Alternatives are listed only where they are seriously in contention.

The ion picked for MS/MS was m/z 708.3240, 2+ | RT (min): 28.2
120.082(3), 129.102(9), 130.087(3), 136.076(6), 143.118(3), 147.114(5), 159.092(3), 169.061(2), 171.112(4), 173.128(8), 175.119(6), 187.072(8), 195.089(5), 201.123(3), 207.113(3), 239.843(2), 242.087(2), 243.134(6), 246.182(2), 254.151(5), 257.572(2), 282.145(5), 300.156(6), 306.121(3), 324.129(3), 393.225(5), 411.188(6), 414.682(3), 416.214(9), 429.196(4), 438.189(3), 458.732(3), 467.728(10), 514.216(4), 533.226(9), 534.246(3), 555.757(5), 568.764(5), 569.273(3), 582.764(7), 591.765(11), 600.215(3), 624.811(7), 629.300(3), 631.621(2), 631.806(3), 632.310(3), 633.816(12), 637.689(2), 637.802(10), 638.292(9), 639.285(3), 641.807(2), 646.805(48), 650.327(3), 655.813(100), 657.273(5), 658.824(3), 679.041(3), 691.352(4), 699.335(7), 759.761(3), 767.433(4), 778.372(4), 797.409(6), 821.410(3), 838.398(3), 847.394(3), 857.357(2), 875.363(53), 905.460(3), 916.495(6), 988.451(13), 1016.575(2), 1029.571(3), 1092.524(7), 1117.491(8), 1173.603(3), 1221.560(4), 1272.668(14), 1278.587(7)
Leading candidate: HGEWQQAADAFR
Match confidence: very likely
Formula: C62H86N20O19
Calculated mass: 1414.6378 Da
Matched intensity: 9%
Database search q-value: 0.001
Observed mass: 1414.633 Da
Peaks accounted for: {"175.119": "y_1", "393.225": "y_3", "650.327": "y_6", "1092.524": "y_9", "1221.560": "y_10", "1278.587": "y_11", "195.089": "b_2", "324.129": "b_3", "632.310": "y_6-H2O", "306.121": "b_3-H2O", "120.082": "immonium F", "159.092": "immonium W"}

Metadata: Proteolytic enzyme: trypsin. How were the spectra acquired? On LTQ Orbitrap Elite, using HCD.